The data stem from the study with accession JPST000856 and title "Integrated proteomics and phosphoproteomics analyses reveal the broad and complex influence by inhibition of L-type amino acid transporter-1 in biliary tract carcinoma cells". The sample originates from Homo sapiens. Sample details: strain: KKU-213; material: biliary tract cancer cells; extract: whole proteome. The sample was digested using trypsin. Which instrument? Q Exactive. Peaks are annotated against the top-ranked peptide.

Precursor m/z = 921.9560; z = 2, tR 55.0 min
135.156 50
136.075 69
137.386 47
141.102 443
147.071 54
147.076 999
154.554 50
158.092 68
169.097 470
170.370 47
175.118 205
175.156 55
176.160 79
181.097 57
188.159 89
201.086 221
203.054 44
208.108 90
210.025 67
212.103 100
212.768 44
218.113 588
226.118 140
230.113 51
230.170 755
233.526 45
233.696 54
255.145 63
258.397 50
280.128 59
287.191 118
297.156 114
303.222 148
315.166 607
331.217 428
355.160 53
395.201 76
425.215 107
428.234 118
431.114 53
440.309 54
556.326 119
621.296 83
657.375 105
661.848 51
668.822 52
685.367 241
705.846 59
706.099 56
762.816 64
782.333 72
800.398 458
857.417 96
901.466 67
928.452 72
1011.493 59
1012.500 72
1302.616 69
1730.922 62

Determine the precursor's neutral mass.
Evaluating 2 × (m/z − 1.00728) gives 1841.897 Da.

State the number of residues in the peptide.
17 residues long.

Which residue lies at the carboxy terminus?
Q, that is, glutamine.

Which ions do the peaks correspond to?
147.076 is y1; 230.170 is intact tag; 315.166 is y3; 218.113 is y2; 169.097 is int PA; 800.398 is b5; 141.102 is int PA-CO; 331.217 is b1; 685.367 is b4; 201.086 is y2-NH3; 303.222 is a1; 226.118 is int PQ; 556.326 is b3; 297.156 is y3-H2O; 425.215 is y4-H2O; 657.375 is a4; 212.103 is int GAT-H2O; 857.417 is b6; 928.452 is b7; 1012.500 is b8-H2O isotope; 1011.493 is b8-H2O; 355.160 is int PQE; 230.113 is int GAT

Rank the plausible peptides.
(tmt)-TPQEN(deam)GATAGSGVQPAQ
Probability: 99%
Runners-up: none close

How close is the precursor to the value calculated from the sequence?
Computed m/z 921.9552, giving +0.9 ppm error.